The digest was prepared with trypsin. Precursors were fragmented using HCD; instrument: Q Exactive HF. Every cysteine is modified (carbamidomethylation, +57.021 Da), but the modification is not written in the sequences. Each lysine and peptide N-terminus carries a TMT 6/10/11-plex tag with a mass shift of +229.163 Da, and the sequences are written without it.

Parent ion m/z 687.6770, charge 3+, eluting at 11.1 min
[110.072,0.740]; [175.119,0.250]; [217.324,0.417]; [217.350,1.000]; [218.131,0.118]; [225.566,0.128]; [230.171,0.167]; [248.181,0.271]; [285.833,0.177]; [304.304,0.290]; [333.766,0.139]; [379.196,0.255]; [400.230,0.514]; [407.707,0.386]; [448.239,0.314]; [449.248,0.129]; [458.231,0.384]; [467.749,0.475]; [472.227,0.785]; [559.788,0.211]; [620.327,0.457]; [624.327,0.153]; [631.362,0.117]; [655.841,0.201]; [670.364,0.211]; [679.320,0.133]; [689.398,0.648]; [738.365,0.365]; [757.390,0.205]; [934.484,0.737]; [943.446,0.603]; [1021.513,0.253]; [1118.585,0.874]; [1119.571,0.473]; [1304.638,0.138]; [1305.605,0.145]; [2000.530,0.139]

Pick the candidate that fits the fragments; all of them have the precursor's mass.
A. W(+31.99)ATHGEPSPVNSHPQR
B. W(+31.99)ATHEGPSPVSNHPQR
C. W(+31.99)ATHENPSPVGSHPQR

A: W(+31.99)ATHGEPSPVNSHPQR.

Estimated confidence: very likely
Peak identities: 175.12 is y_1; 400.23 is y_3; 624.33 is y_5; 738.37 is y_6; 934.48 is y_8; 467.75 is y_8 2+; 1021.51 is y_9; 1118.59 is y_10; 559.79 is y_10 2+; 1304.64 is y_12; 448.24 is b_1; 620.33 is b_3; 757.39 is b_4; 379.20 is b_4 2+; 407.71 is b_5 2+; 943.45 is b_6; 472.23 is b_6 2+; 110.07 is immonium H; 230.17 is cleaved tag